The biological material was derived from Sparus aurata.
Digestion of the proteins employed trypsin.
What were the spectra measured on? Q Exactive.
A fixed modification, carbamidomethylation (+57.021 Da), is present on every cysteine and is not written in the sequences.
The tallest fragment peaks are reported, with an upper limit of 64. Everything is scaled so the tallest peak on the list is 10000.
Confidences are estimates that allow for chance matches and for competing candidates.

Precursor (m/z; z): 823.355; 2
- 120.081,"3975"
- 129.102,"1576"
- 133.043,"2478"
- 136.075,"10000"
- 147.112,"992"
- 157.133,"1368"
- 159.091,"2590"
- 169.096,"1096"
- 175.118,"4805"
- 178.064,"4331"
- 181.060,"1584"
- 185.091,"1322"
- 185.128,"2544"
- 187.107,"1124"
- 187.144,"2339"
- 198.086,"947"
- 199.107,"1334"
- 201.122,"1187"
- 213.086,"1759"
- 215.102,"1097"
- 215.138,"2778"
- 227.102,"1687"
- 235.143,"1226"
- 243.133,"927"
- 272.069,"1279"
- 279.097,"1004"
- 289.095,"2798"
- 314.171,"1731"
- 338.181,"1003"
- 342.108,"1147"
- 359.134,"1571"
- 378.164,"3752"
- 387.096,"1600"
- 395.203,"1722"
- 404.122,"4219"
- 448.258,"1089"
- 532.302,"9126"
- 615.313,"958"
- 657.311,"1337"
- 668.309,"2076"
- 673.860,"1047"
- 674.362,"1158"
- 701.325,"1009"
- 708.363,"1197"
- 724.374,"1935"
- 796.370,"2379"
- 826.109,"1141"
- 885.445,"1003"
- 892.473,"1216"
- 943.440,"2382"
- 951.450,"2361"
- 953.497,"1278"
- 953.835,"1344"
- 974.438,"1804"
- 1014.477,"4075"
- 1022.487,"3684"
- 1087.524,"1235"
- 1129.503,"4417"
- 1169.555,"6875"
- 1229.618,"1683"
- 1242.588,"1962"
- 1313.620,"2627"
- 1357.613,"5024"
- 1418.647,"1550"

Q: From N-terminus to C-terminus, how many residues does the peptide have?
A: 13 residues.

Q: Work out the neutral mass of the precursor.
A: Neutral mass: 1644.695 Da; formula: (m/z − 1.00728) × 2.

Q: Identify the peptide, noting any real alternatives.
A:
#1 CQDLDAFQSWGYR [0.99]

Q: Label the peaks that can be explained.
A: {"120.081": "F immonium", "133.043": "a1", "136.075": "Y immonium", "159.091": "W immonium", "175.118": "y1", "272.069": "b2-17", "289.095": "b2", "338.181": "y2", "387.096": "b3-17", "395.203": "y3", "404.122": "b3", "668.309": "y5", "796.370": "y6", "943.440": "y7", "1014.477": "y8", "1129.503": "y9", "1242.588": "y10", "1357.613": "y11"}